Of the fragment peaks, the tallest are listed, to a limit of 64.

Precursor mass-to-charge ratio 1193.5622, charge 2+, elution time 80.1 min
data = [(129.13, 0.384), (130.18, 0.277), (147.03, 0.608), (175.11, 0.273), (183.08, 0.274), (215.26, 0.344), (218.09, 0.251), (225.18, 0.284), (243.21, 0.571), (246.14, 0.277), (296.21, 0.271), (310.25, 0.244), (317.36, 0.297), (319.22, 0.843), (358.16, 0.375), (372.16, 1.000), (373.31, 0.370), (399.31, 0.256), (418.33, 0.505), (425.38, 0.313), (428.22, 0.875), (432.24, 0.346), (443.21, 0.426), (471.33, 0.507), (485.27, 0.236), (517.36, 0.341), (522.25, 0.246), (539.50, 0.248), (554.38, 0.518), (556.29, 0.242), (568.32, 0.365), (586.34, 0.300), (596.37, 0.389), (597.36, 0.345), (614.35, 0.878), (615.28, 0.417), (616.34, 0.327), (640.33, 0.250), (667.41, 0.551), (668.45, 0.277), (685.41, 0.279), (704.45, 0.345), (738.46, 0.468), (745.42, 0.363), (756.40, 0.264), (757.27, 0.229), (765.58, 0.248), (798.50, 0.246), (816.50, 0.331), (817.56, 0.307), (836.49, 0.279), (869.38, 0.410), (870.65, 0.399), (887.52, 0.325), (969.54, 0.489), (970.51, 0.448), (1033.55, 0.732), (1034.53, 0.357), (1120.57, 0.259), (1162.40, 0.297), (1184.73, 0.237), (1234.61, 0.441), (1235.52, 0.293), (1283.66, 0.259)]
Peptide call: [Acetyl]-LSANWMAAAGHPGEDAGLYDAVK
P(correct): 85%
Bonds covered: 13 of 22
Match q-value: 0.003
Measured neutral mass: 2385.110 Da
Order not shown by the fragments: L1-S2, A3-N4, A9-H11, P12-D15, G17-Y19
Peak identities: 129.13 -> y1-H2O, 147.03 -> y1, 215.26 -> a2, 225.18 -> b2-H2O, 243.21 -> b2, 246.14 -> y2, 296.21 -> b3-H2O, 317.36 -> y3, 428.22 -> b4, 432.24 -> y4, 586.34 -> a5, 596.37 -> b5-H2O, 614.35 -> b5, 615.28 -> b5 13C, 745.42 -> b6, 765.58 -> y7, 798.50 -> b7-H2O, 816.50 -> b7, 836.49 -> y8, 869.38 -> b8-H2O, 887.52 -> b8, 1120.57 -> y11-NH3 or b22++, 1184.73 -> prec-H2O++, 1234.61 -> y12, 1235.52 -> y12 13C

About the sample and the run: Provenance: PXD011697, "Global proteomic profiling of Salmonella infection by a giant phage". The sample was sourced from Salmonella phage SPN3US. Sample details: material: cells; medium: M9CA medium with glucose. Digestion enzyme: trypsin. The experiment used Orbitrap Fusion Lumos as its mass spectrometer. Low-resolution MS/MS; allow 0.5 m/z on fragment masses.